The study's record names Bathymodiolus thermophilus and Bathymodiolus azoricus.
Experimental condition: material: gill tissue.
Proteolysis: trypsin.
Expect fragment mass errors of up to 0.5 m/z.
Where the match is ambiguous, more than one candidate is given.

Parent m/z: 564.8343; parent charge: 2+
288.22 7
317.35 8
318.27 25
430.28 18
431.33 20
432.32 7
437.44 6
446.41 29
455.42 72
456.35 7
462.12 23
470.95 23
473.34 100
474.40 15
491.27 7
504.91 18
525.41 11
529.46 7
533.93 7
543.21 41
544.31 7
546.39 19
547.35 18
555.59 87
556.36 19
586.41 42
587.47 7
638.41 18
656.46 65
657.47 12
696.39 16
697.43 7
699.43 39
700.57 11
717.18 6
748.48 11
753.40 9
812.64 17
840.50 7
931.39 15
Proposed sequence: TSQILIPTQK
Assignment confidence: confident, 99%
PTMs: none; Formula: C50H89N13O16; Calculated mass: 1127.6550 Da; Error: -0.9 ppm; Bond coverage: 6 of 9; Order not fixed by the main ion series: T1-S2, T8-K10
Annotation: 473.34 [y4+], 555.59 [precursor-H2O++], 656.46 [b6+], 586.41 [y5+], 699.43 [y6+], 470.95 [y8++], 638.41 [b6-H2O+], 430.28 [b4+], 812.64 [y7+], 474.40 [y4+ 13C], 657.47 [b6+ 13C], 525.41 [b5-H2O+], 700.57 [y6+ 13C], 753.40 [b7+], 587.47 [y5+ 13C]